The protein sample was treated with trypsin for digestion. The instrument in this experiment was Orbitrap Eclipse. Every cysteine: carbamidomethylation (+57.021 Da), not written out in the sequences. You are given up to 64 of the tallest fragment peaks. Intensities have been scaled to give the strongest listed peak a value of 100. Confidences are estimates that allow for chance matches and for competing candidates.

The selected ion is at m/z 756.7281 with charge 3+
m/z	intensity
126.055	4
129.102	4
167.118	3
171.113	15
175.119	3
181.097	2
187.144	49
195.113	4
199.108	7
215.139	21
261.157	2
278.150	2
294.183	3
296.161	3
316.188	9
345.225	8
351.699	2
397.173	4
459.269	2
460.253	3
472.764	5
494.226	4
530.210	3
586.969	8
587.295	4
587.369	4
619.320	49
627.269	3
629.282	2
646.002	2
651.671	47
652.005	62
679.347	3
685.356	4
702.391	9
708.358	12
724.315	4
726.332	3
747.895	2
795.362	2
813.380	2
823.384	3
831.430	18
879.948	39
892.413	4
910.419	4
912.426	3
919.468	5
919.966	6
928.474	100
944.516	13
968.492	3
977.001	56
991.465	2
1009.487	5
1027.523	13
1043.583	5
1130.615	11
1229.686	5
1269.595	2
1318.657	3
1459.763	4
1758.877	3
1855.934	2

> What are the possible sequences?
TITPPPSDTEVSVLEN[+0.9840]KNLGR
Match probability: 0.90
Also possible: TITPPPSDTEVSVLENKN[+0.9840]LGR, probability 0.05
The peaks do not settle the modification site.

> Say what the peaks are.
[(167.118, "internal PP-28"), (171.113, "internal LG"), (175.119, "y1"), (181.097, "internal TP-18"), (187.144, "a2"), (195.113, "internal PP"), (199.108, "internal TP"), (215.139, "b2"), (278.150, "internal TPP-18"), (294.183, "y5^2"), (296.161, "internal TPP"), (316.188, "b3"), (345.225, "y3"), (351.699, "y6^2"), (397.173, "internal PPSD"), (459.269, "y4"), (472.764, "y8^2"), (494.226, "internal PPPSD"), (530.210, "internal PSDTE"), (587.369, "y5"), (629.282, "internal PSDTEV"), (651.671, "y18^3"), (652.005, "y18^3+i"), (685.356, "y6-17"), (702.391, "y6"), (831.430, "y7"), (879.948, "y16^2"), (919.468, "y17-18^2"), (919.966, "y17-17^2"), (928.474, "y17^2"), (944.516, "y8"), (968.492, "y18-17^2"), (977.001, "y18^2"), (1027.523, "y19^2"), (1043.583, "y9"), (1130.615, "y10"), (1229.686, "y11"), (1459.763, "y13"), (1758.877, "y16"), (1855.934, "y17")]